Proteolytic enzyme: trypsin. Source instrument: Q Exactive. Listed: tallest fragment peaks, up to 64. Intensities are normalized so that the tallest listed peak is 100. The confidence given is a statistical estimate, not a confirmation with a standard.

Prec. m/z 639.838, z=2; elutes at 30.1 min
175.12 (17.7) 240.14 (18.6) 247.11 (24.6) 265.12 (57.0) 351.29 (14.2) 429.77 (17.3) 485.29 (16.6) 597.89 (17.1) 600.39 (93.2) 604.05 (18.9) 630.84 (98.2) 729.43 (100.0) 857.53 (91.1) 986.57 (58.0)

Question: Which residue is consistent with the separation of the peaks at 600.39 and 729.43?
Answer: Subtraction gives 129.04, which matches the residue mass of glutamate (E) (129.04).

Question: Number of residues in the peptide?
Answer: Length: 10 residues.

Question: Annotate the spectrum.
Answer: y1 at 175.12, y5 at 600.39, y6 at 729.43, y7 at 857.53, y8 at 986.57, a2 at 265.12, parent-H2O^2 at 630.84

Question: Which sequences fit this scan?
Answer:
#1 EYEKEQALIR: 99%

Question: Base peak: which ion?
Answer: m/z 729.43 represents y6, namely the last 6 residues (EQALIR), charge 1+.

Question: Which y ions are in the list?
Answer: y1, y5, y6, y7 and y8.